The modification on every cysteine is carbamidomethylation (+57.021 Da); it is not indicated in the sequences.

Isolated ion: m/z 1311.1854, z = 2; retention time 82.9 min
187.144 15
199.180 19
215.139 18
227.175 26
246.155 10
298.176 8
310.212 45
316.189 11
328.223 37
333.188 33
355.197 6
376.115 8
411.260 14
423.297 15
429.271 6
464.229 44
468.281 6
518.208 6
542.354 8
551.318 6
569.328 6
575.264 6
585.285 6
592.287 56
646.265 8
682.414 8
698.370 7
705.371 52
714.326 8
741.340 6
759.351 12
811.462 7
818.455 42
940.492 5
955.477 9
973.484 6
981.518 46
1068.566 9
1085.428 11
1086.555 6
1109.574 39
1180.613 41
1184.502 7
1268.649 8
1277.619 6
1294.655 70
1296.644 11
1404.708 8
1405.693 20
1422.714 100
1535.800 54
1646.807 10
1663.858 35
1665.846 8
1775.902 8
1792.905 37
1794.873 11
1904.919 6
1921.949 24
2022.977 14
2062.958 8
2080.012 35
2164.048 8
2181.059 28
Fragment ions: 1422.714: y12, 1294.655: y11, 592.287: y5, 1535.800: y13, 705.371: y6, 981.518: y8, 310.212: b3-18, 464.229: y4, 818.455: y7, 1180.613: y10, 1109.574: y9, 1792.905: y15, 328.223: b3, 1663.858: y14, 2080.012: y18, 333.188: y3, 2181.059: y19, 227.175: b2, 1921.949: y16, 1405.693: y12-17, 199.180: a2, 215.139: int(IT), 187.144: int(IT-28), 423.297: b4-18, 2022.977: y17, 316.189: int(TIT), 246.155: y2, 1068.566: b10-18, 542.354: b5, 2164.048: y19-17, 1404.708: y12-18, 298.176: int(TIT-18), 682.414: b7-18, 811.462: b8-18, 1277.619: y11-17, 429.271: int(ITIT), 1904.919: y16-17, 575.264: y5-17, 940.492: b9-18
Best hit: IITITGTEEQIQNAQYLLQMSAR (99%)
Mods: none
Molecular formula: C113H189N31O38S
Intensity explained: 84%
Cleavages seen: 20 of 22
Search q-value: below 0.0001
Protein match: K Homology domain-containing protein (DPMN_115879, A0A9D4QTD2)
Species: Dreissena polymorpha
Observed mass: 2620.356 Da

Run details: Origin (species): Dreissena polymorpha. Proteogenomic study of zebra mussel hemolymph combining RNA-seq-derived protein databases with shotgun proteomics to discover immune proteins in hemocytes and plasma. Four hemolymph-derived protein samples were analysed. Digestion: trypsin. Data acquired on Q Exactive.